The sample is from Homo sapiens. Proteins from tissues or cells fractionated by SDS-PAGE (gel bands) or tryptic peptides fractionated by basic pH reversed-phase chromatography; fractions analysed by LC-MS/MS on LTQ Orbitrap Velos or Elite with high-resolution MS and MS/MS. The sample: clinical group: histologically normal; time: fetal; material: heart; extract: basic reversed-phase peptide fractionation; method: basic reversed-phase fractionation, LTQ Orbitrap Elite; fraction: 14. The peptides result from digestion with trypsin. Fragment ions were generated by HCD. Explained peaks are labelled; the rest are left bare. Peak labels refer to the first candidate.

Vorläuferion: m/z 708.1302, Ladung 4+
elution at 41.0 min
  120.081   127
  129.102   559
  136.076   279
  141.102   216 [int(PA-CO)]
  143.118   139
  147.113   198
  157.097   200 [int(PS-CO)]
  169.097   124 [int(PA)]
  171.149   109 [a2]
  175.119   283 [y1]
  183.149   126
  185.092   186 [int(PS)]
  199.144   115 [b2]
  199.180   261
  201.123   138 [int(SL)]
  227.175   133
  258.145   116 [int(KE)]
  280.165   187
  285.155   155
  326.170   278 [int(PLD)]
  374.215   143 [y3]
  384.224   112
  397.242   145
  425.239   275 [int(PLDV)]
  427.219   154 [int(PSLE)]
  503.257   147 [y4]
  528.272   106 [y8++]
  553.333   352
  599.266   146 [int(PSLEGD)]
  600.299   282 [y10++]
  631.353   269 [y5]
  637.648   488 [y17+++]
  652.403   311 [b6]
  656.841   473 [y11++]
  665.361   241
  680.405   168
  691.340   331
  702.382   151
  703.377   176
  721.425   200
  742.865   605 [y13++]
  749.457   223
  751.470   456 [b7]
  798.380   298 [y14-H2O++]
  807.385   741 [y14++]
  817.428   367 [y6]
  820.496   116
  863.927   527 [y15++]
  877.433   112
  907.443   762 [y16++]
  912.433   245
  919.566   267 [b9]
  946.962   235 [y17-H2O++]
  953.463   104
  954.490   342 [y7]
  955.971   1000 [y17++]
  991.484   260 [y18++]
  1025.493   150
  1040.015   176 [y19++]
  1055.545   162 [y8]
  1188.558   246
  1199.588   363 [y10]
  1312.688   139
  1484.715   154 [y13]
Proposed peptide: VVKPLDVPAPSLEGDLGSTHWKEQAR, near certain
Modifications: none | Chemical formula: C126H201N35O39 | Intensity explained: 68% | Source protein: Synemin (SYNM, O15061) | Residues: 887-912 | Species: Homo sapiens | Precursor neutral mass: 2828.492 Da | Order not shown by the fragments: K3-D6, G14-D15, G17-S18, Q24-A25